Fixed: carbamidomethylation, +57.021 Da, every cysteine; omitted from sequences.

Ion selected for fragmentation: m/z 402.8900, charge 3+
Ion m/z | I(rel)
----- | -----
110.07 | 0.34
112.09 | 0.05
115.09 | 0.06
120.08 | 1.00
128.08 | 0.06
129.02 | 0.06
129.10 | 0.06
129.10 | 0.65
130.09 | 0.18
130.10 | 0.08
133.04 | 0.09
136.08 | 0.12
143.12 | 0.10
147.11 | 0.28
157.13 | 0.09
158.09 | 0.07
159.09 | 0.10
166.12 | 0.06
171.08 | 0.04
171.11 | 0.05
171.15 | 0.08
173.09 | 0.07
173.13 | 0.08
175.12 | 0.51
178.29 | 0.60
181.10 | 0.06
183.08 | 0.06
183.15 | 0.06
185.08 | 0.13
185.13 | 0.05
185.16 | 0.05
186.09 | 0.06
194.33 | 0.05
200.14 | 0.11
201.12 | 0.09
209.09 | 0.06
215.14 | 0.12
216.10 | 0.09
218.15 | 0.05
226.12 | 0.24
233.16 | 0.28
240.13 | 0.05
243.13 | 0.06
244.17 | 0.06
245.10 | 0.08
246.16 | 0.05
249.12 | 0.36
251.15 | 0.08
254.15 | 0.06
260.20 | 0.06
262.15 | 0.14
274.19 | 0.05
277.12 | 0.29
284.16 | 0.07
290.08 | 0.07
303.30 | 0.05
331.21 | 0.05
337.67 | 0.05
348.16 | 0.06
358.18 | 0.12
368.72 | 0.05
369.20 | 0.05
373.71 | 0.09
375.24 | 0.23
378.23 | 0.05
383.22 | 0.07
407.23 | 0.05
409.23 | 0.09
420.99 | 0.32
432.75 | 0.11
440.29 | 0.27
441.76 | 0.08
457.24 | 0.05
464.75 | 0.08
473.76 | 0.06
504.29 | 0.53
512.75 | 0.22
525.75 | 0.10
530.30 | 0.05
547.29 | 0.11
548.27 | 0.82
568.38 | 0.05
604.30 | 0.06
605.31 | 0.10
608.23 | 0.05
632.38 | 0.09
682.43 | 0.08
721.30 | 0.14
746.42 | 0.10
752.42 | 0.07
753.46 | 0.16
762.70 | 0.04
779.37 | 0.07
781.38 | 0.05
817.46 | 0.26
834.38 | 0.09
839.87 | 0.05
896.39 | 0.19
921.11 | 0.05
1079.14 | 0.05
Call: IFEANKPM[Oxidation]LK
How sure: 0.99
PTMs: oxidation on M8; Elemental formula: C55H91N13O15S; Mass error: +0.3 ppm; Matched intensity: 35%; Cleavages seen: 9 of 9; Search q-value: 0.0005; Protein: Potassium binding protein Kbp (kbp, P0ADE6); Precursor neutral mass: 1205.648 Da
Interpreted peaks:
120.08 → imm F
129.10 → y1-H2O
130.09 → y1-NH3
147.11 → y1
233.16 → a2
260.20 → y2
348.16 → int(FEA)
358.18 → int(PM[Oxidation]L)
373.71 → y6++
407.23 → y3
409.23 → y7++
440.29 → y4-CH4SO
441.76 → y8-CH4SO++
464.75 → y8-H2O++
473.76 → y8++
504.29 → y4
547.29 → y9++
568.38 → y5-CH4SO
632.38 → y5
682.43 → y6-CH4SO
746.42 → y6
753.46 → y7-CH4SO
817.46 → y7

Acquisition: The sample was prepared from Escherichia coli. Conditions of this sample: run type: fraction series; strain: K12; material: affinity pull-down eluate from cell lysate; genotype: SPA-tagged rpoB; treatment: anti-FLAG pull-down, bait RpoB; extract: sulfo-SDA crosslinked tryptic peptides, peptide size exclusion fraction; fraction: SEC fraction 11. Cleaved with trypsin. Instrument: Orbitrap Fusion Lumos.